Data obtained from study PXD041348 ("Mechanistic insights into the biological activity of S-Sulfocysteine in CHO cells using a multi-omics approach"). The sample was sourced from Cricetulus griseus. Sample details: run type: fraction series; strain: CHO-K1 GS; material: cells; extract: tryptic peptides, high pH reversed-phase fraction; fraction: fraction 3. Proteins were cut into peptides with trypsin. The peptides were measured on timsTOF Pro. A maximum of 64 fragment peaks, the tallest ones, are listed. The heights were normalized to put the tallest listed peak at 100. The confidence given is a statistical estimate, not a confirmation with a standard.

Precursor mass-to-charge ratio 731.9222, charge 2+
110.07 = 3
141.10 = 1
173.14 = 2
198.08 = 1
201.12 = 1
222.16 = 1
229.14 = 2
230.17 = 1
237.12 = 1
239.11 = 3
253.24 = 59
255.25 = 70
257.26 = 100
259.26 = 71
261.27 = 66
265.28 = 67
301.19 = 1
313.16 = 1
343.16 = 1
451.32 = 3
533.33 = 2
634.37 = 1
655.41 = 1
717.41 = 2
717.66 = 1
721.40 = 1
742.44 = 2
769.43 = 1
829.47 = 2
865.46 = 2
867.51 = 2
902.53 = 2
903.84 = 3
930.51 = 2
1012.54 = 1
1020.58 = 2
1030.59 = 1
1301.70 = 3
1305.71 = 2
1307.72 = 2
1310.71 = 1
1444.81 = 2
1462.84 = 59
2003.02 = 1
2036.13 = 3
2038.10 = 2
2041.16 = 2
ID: (tmtpro)-EVTSSGFK(tmtpro)
Probability correct: 0.90
Competing matches: n/a
PTMs: a TMTpro tag on the N-terminus and a TMTpro tag on K8
Elemental formula: C53[13C]14H109N11[15N]4O20
Calculated mass: 1461.8324 Da
Mass error: -1.8 ppm
Share of listed intensity explained: 14%
Bond coverage: 6 of 7
Neutral mass: 1461.830 Da
Matched peaks: y1 451.32, b2 533.33, b3 634.37, y3 655.41, b4 721.40, y4 742.44, y5 829.47, b6 865.46, y6 930.51, b7 1012.54, precursor 1462.84